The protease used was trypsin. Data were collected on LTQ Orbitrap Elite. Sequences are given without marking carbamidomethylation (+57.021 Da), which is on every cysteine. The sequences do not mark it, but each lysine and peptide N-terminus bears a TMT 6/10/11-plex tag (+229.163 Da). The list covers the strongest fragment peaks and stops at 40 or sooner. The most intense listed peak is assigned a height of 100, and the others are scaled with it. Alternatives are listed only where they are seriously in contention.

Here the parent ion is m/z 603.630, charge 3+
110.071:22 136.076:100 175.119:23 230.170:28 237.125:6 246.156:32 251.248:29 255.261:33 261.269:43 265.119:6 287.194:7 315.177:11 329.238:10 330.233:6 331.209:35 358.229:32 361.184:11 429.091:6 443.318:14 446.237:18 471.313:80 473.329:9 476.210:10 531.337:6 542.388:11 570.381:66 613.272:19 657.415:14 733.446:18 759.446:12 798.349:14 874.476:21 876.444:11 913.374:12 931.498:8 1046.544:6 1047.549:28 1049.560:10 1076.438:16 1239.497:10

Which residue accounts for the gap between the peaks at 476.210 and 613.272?
The residue matching the gap of 137.062 is histidine (H), residue mass 137.059.

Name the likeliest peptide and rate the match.
1. GALVYYDGQHDDAR (confident)

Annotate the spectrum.
m/z 110.071: immonium H
m/z 136.076: immonium Y
m/z 175.119: y1
m/z 230.170: tag ion
m/z 246.156: y2
m/z 287.194: b1
m/z 330.233: a2
m/z 358.229: b2
m/z 361.184: y3
m/z 443.318: a3
m/z 471.313: b3
m/z 476.210: y4
m/z 542.388: a4
m/z 570.381: b4
m/z 613.272: y5
m/z 733.446: b5
m/z 798.349: y7
m/z 913.374: y8
m/z 1076.438: y9
m/z 1239.497: y10

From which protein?
Glycerol-3-phosphate dehydrogenase (MGAL_10B063927, A0A8B6FJG6), residues 315 to 328.

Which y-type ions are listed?
y1, y2, y3, y4, y5, y7, y8, y9 and y10.

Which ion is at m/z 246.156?
The peak at m/z 246.156 belongs to y2, i.e. the last 2 residues (AR), charge 1+.

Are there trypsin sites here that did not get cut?
No missed sites.